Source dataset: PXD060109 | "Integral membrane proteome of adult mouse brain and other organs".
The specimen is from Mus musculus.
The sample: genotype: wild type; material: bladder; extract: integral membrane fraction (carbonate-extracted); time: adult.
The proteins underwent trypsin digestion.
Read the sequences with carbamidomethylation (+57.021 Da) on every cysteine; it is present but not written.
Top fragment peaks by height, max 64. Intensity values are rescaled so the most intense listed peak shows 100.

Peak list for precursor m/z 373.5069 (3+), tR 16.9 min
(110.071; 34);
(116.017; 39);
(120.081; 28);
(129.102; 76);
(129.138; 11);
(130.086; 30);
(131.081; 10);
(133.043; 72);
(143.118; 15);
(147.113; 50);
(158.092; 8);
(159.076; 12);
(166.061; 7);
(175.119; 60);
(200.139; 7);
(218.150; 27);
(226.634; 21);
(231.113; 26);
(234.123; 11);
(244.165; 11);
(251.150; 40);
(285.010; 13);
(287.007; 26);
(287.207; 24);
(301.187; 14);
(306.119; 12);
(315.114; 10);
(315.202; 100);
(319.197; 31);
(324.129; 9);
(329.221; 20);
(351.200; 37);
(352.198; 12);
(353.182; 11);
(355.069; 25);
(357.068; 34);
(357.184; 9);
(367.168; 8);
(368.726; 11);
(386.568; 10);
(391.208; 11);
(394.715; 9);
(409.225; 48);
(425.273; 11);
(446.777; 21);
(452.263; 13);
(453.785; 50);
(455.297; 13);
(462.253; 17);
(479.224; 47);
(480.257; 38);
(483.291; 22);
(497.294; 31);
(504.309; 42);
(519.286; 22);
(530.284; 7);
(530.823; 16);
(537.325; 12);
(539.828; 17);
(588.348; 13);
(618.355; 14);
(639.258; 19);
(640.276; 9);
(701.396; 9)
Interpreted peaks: 129.102 [y1-H2O], 133.043 [imm. C(cam)], 147.113 [y1], 479.224 [y4], 251.150 [b2], 480.257 [b5], 110.071 [imm. H], 319.197 [y3], 130.086 [y1-NH3], 218.150 [y2], 231.113 [y4-H2O(2+)], 639.258 [y5], 301.187 [y3-H2O], 452.263 [a5], 352.198 [b3], 391.208 [b4-H2O], 200.139 [y2-H2O]
Proposed sequence: LHTGACCTAK
ID confidence: 0.99
Modifications: only the fixed ones
Formula: C44H75N15O15S2
Calculated monoisotopic mass: 1117.5008 Da
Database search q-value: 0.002
From protein: Sulfide:quinone oxidoreductase, mitochondrial (Sqor, Q9R112)
Protein's organism: Mus musculus
Neutral mass: 1117.499 Da
Peptide ends: one end was not made by the enzyme